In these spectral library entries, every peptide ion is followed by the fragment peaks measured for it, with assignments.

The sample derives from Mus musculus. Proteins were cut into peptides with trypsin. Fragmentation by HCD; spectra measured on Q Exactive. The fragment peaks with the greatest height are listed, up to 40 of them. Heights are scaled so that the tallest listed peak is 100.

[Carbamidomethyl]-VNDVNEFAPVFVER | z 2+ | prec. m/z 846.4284
136.075   8
152.013   8
163.647   7
175.118   10 [y1+]
184.109   15
264.242   8
271.140   17 [b2+]
288.180   8
341.146   10
343.163   40 [int(VNE)]
375.979   7
386.166   100 [b3+]
415.377   8
444.999   8
451.378   8
474.204   42
550.296   9 [y4+]
587.281   14
617.410   11
728.317   14 [b6+]
746.422   72 [y6+]
817.459   40 [y7+]
964.522   55 [y8+]
966.522   9
1093.574   31 [y9+]
1207.609   91 [y10+]
1306.670   13 [y11+]
1421.683   30 [y12+]
1535.776   10 [y13+]
Est. probability: 0.85